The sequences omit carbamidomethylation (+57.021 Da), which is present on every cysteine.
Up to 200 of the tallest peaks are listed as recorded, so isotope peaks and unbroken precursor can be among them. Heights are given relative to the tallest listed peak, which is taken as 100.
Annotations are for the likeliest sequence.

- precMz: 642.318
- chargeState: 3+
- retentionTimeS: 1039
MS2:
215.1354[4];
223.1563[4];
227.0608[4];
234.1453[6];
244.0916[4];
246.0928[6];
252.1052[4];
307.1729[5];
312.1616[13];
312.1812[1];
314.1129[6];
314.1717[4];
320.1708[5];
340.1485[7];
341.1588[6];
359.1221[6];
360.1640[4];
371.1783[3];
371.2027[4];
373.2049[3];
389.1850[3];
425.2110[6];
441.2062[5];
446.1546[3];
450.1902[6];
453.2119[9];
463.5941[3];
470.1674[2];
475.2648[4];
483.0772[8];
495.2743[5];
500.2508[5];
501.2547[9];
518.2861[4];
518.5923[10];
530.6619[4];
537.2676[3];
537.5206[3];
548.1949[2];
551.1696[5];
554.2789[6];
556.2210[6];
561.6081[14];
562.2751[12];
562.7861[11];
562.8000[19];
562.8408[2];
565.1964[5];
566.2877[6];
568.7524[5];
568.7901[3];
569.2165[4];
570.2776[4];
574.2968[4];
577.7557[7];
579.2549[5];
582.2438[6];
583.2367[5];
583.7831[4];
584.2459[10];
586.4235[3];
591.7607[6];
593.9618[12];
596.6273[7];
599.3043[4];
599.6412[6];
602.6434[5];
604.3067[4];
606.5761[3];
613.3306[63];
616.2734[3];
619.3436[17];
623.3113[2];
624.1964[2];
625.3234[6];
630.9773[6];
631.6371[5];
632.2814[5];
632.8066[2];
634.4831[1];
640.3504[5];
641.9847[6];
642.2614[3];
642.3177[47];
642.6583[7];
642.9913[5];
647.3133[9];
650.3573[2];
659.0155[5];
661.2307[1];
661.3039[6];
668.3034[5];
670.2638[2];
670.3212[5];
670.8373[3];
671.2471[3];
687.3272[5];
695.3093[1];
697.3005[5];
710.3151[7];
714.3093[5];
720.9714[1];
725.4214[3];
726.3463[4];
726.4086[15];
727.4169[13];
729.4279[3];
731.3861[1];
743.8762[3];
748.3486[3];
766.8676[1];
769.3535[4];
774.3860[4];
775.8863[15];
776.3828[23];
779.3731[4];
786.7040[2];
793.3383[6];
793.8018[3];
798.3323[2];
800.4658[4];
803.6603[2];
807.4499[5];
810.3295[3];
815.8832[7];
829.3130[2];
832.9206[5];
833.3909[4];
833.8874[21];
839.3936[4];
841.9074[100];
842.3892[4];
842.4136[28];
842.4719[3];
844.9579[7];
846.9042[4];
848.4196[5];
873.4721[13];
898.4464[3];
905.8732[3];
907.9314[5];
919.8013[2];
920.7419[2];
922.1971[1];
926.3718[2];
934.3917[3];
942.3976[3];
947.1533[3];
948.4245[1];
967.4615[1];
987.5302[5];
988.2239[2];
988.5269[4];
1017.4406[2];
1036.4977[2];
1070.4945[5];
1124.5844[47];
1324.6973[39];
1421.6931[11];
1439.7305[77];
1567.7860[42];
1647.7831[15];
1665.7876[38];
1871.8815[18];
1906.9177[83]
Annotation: 234.1453 is y2 +SK | 371.2027 is y3 +H | 500.2508 is y4 +E | 613.3306 is y5 +L | 307.1729 is y5(2+) | 726.4086 is y6 +I | 873.4721 is y7 +F | 987.5302 is y8 +N | 1124.5844 is y9 +H | 562.8000 is y9(2+) | 619.3436 is y10(2+) +I | 1324.6973 is y11 +S | 1439.7305 is y12 +D | 1567.7860 is y13 +Q | 841.9074 is y14(2+) +D | 561.6081 is y14(3+) | 898.4464 is y15(2+) +L | 599.3043 is y15(3+) | 554.2789 is y9-NH3(2+) | 1421.6931 is y12-H2O | 775.8863 is y13-NH3(2+) | 1665.7876 is y14-NH3 | 832.9206 is y14-H2O(2+) | 833.3909 is y14-NH3(2+) | 340.1485 is b3-H2O | 583.2367 is b5-H2O | 670.2638 is b6-H2O | 671.2471 is b6-NH3 | 591.7607 is b10-NH3(2+) | 769.3535 is b13-NH3(2+) | 215.1354 is a2 | 642.3177 is precursor(3+) | 244.0916 is int(DQ) | 359.1221 is int(DQD) | 446.1546 is int(DQDS) | 453.2119 is int(DSIH) | 599.6412 is y15(3+) isotope | 642.6583 is precursor(3+) isotope | 642.9913 is precursor(3+) 2nd isotope | 727.4169 is y6 isotope | 776.3828 is y13-NH3(2+) isotope | 842.4136 is y14(2+) isotope | 988.5269 is y8 isotope
Call: ELDQDSIHNFILEHSK
Probability: 0.99
Lower-ranked matches: none found
Theoretical neutral mass: 1923.9327 Da
Matched intensity: 54%
Bonds covered: 14 of 15
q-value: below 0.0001
Taxon: Saccharomyces cerevisiae
Neutral mass: 1923.932 Da
Order taken from the database: S15-K16

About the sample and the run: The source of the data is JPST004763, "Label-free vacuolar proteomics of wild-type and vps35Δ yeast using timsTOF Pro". The sample was prepared from Saccharomyces cerevisiae. The sample: strain: BY4741; material: isolated vacuoles; genotype: vps35 deletion; time: stationary phase. Proteins were cut into peptides with trypsin. MS/MS acquired on timsTOF Pro.